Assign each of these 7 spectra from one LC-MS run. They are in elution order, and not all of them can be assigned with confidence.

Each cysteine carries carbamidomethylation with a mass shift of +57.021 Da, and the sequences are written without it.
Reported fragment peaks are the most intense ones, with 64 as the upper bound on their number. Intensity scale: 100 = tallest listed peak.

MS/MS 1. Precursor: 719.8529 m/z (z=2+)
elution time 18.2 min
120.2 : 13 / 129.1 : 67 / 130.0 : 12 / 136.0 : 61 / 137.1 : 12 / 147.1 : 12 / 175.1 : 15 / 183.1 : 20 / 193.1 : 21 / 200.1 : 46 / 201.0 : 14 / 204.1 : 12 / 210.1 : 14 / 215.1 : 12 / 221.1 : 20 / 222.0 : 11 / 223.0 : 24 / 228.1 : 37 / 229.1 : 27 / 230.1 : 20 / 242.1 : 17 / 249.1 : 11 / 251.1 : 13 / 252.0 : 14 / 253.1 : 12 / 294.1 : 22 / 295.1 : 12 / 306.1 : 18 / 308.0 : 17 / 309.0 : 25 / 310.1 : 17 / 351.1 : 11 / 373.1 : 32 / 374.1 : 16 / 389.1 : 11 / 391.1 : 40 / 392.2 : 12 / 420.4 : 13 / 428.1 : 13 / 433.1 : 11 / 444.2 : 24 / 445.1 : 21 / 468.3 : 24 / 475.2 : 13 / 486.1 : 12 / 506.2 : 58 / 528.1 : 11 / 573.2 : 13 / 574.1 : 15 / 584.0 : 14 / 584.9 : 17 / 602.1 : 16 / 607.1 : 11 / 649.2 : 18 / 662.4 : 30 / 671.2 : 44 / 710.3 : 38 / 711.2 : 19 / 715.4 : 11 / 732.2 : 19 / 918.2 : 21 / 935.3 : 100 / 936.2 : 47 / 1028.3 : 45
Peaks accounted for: 129.1 = y(1)-H2O | 136.0 = immonium Y | 147.1 = y(1) | 200.1 = a(2) | 204.1 = y(2) | 210.1 = b(2)-H2O | 228.1 = b(2) | 373.1 = b(3)-H2O | 391.1 = b(3) | 392.2 = b(3) 13C | 433.1 = y(4) | 468.3 = y(8)^2 | 573.2 = a(5) | 710.3 = y(6) | 711.2 = y(6) 13C | 935.3 = y(8) | 936.2 = y(8) 13C
Best match: QVYIPQYNNN(deam)GK
Estimated confidence: very likely
Alternatives: QVYIPQYNN(deam)NGK - long shot
Too few site-determining ions to place the modification firmly.
Modified residues: deamidation on N10
From protein: Metastasis-associated protein MTA3 (MTA1-like, A0A0B4KG70)
Neutral mass: 1437.691 Da
Stretches of unproven order: Q1-V2, P5-Q6, Y7-N8, N9-N10

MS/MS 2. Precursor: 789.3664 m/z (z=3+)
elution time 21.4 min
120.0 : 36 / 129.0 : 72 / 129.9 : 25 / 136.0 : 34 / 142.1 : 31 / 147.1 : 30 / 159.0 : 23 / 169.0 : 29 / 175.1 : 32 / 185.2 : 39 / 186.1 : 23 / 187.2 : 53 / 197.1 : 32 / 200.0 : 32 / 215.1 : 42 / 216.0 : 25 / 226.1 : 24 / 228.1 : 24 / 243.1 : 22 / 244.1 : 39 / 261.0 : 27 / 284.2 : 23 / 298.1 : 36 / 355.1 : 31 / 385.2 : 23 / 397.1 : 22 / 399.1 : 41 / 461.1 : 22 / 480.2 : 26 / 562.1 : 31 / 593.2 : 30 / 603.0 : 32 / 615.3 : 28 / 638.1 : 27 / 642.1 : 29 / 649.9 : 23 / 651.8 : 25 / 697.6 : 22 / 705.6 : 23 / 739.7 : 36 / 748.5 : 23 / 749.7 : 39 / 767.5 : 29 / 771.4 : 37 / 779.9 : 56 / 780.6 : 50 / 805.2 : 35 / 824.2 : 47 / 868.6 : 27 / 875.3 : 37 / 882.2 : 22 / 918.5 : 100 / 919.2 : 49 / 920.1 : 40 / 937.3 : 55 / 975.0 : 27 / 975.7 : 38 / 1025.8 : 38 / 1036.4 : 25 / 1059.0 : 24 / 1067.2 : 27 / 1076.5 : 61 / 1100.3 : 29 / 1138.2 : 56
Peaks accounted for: 120.0 = immonium F | 175.1 = y(1) | 187.2 = a(2) | 215.1 = b(2) | 562.1 = y(4) | 615.3 = b(11)^2 | 638.1 = y(10)^2 | 805.2 = y(6) | 875.3 = y(14)^2 | 918.5 = y(15)^2 | 975.7 = y(16)^2 | 1025.8 = y(17)^2 | 1067.2 = y(8) | 1076.5 = y(18)^2 | 1138.2 = y(9)
Best match: LTTTLSTNQMHAFDQN(deam)NCLR
Estimated confidence: likely
Alternatives: LTTTLSTNQMHAFDQ(deam)NNCLR - long shot; LTTTLSTNQMHAFDQNN(deam)CLR - long shot
Too few site-determining ions to place the modification firmly.
From protein: DNA topoisomerase 2 (Top2, P15348)
Neutral mass: 2365.077 Da

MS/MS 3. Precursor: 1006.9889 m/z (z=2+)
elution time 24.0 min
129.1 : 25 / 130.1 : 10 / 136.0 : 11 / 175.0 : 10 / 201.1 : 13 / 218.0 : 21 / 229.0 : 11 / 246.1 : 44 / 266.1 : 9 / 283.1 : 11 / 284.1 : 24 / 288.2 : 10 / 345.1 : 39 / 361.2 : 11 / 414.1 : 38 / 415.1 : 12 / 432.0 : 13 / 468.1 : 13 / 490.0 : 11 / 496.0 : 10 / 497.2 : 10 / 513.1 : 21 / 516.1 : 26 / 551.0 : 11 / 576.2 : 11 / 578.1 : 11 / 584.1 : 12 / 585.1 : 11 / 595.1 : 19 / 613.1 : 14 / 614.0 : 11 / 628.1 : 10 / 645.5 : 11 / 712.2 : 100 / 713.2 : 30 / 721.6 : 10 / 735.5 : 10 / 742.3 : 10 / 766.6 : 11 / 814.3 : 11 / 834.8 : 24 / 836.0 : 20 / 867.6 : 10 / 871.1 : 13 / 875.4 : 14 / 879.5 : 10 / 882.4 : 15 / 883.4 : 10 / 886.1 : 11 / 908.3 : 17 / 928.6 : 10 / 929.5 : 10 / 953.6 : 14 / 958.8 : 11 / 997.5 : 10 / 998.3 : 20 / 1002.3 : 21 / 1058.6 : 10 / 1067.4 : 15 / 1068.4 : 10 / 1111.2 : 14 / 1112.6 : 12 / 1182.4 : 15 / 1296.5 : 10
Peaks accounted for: 129.1 = y(1)-H2O | 218.0 = a(2) | 229.0 = b(2)-NH3 | 246.1 = b(2) | 266.1 = y(2)-H2O | 284.1 = y(2) | 345.1 = b(3) | 414.1 = b(4)-H2O | 415.1 = y(3) or b(4)-NH3 | 432.0 = b(4) | 513.1 = b(5)-H2O | 516.1 = y(4) | 712.2 = y(6) | 713.2 = y(6) 13C | 814.3 = b(7)-NH3 | 834.8 = y(15)^2 | 882.4 = y(8) | 883.4 = y(8) 13C | 1067.4 = y(10) | 1068.4 = y(10) 13C | 1182.4 = y(11) | 1296.5 = y(12)
Best match: NMVSVWNN(deam)GQGIPVTMHK
Estimated confidence: very likely
Modified residues: deamidation on N8
From protein: DNA topoisomerase 2 (Top2, P15348)
Neutral mass: 2011.963 Da
Stretches of unproven order: N1-M2, V5-W6, G9-Q10, G11-I12, P13-V14, T15-M16, H17-K18

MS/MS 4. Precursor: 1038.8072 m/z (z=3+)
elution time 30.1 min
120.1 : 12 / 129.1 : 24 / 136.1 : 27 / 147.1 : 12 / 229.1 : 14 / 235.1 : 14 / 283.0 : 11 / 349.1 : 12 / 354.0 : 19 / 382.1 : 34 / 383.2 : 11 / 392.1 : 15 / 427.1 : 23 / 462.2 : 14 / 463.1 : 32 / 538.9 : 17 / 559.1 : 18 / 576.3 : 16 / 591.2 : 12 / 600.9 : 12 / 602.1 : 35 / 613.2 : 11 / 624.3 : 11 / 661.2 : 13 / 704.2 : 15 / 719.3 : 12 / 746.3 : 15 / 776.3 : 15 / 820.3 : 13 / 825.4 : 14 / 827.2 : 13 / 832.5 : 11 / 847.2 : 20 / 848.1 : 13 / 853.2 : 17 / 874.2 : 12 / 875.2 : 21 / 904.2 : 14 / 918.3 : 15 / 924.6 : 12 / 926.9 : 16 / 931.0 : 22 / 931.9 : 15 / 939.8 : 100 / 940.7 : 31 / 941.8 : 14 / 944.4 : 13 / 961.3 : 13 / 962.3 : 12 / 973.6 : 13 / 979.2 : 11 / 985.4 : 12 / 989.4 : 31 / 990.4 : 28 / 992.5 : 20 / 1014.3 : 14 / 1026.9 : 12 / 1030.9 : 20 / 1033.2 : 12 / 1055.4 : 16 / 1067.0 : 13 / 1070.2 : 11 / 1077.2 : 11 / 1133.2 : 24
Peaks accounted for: 136.1 = immonium Y | 229.1 = b(2) | 392.1 = b(3) | 463.1 = b(4) | 576.3 = b(5) | 602.1 = y(5) | 847.2 = y(8) | 848.1 = y(8) 13C | 853.2 = b(8) | 904.2 = y(9) | 939.8 = y(20)^2 | 961.3 = y(10) | 989.4 = y(21)^2 | 1133.2 = y(12)
Best match: DLYALGGYAGGVVPGSNAMTSGN(deam)GGGSTPNSER
Estimated confidence: likely
Alternatives: DLYALGGYAGGVVPGSN(deam)AMTSGNGGGSTPNSER - long shot
Too few site-determining ions to place the modification firmly.
Neutral mass: 3113.400 Da

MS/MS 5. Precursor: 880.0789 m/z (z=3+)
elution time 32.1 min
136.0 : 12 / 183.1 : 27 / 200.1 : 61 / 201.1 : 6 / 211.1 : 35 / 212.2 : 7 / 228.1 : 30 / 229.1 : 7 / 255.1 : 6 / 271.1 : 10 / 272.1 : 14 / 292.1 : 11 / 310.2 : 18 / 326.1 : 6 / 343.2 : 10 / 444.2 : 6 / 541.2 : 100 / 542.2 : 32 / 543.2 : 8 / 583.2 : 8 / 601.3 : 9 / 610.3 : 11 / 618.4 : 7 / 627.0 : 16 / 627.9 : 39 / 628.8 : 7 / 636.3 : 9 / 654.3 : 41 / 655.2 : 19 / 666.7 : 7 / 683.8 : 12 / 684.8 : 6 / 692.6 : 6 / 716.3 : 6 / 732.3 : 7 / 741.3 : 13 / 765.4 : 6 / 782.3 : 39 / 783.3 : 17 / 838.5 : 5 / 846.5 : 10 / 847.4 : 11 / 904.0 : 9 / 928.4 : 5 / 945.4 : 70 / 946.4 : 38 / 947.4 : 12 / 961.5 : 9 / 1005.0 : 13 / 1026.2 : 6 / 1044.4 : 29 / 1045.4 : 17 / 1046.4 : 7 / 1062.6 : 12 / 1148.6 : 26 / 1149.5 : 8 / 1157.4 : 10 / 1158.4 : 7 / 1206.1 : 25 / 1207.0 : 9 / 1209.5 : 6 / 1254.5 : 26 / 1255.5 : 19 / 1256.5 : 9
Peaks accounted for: no assignments
Best match: unidentified
Neutral mass: 2637.215 Da

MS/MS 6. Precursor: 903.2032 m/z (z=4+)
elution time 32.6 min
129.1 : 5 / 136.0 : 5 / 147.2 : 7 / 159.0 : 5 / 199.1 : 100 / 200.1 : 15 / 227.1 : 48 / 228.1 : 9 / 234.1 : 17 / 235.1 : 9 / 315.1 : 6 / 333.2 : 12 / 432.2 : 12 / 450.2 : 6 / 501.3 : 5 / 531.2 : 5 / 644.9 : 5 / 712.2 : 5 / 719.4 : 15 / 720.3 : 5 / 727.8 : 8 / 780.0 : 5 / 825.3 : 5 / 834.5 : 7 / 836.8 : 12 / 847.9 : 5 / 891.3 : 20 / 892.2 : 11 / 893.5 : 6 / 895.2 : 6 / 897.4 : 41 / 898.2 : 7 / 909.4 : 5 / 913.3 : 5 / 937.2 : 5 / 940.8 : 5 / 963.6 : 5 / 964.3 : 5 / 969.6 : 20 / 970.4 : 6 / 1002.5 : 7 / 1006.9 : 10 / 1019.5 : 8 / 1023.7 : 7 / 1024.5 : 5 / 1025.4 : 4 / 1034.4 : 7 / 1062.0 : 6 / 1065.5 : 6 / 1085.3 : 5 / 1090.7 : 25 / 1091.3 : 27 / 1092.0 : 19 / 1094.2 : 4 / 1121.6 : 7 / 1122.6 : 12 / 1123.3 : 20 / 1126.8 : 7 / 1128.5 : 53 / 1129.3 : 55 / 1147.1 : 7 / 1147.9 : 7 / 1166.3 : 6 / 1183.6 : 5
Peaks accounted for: 129.1 = y(1)-H2O | 136.0 = immonium Y | 147.2 = y(1) | 159.0 = immonium W | 199.1 = a(2) | 227.1 = b(2) | 234.1 = y(2) | 315.1 = y(3)-H2O | 333.2 = y(3) | 432.2 = y(4) | 531.2 = y(5) | 719.4 = y(7) | 720.3 = y(7) 13C | 727.8 = y(14)^2 | 834.5 = y(8) | 891.3 = y(9) | 892.2 = y(9) 13C | 913.3 = y(17)^2 | 969.6 = y(26)^3 | 1002.5 = y(10)-NH3 | 1006.9 = y(18)^2 | 1019.5 = y(10) | 1090.7 = y(11) or y(29)^3 | 1128.5 = y(30)^3 | 1147.1 = b(19)^2
Best match: LIISNYPHLSMVDDWLEEHNLAQGN(deam)STVVVSK
Estimated confidence: very likely
Modified residues: deamidation on N25
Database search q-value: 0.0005
From protein: Integrator complex subunit 2 (IntS2, Q9VX31)
Neutral mass: 3608.784 Da
Stretches of unproven order: I3-Y6, P7-D14, L16-E18, N20-A22, S26-T27

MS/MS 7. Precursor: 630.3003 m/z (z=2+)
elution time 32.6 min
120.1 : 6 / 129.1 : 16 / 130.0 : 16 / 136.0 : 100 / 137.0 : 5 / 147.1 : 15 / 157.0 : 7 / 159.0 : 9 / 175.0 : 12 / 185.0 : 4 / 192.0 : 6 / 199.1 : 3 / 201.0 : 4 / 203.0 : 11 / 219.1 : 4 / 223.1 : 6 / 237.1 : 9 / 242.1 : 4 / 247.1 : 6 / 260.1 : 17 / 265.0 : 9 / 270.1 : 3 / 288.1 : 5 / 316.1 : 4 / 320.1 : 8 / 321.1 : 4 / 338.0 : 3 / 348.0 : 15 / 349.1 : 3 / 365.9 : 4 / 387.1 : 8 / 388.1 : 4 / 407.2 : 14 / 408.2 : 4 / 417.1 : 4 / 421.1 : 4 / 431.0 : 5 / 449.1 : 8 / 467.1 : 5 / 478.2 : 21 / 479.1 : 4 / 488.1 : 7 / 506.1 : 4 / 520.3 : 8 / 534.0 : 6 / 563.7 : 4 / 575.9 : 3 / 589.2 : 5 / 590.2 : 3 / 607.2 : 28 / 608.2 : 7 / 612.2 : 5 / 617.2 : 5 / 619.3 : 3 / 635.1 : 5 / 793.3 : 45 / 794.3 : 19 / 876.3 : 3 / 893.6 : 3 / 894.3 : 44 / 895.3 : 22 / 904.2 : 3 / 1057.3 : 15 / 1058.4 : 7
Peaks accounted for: 120.1 = immonium F | 129.1 = y(1)-H2O | 136.0 = immonium Y | 147.1 = y(1) | 159.0 = immonium W | 175.0 = a(2) | 185.0 = b(2)-H2O | 203.0 = b(2) | 242.1 = y(2)-H2O | 260.1 = y(2) | 338.0 = a(3) | 348.0 = b(3)-H2O | 365.9 = b(3) | 407.2 = y(3) | 408.2 = y(3) 13C | 449.1 = b(4)-H2O | 467.1 = b(4) | 478.2 = y(4) | 479.1 = y(4) 13C | 520.3 = y(8)-H2O^2 | 589.2 = y(5)-H2O | 607.2 = y(5) | 608.2 = y(5) 13C | 635.1 = b(5)-H2O | 793.3 = y(6) | 794.3 = y(6) 13C | 876.3 = y(7)-H2O | 894.3 = y(7) | 895.3 = y(7) 13C | 1057.3 = y(8) | 1058.4 = y(8) 13C
Best match: N(deam)SYTWEAFLK
Estimated confidence: near certain
Modified residues: deamidation on N1
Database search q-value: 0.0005
From protein: Integrator complex subunit 3 (IntS3, Q7PLS8)
Neutral mass: 1258.586 Da
Stretches of unproven order: N1-S2

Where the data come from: The study's record names Drosophila melanogaster and Homo sapiens. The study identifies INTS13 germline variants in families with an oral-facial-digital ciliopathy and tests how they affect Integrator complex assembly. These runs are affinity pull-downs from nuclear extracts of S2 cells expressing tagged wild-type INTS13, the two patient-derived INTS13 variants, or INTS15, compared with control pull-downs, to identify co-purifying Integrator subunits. The digestion used trypsin. Spectra were acquired on Orbitrap Fusion. Fragment tolerance: 0.5 m/z.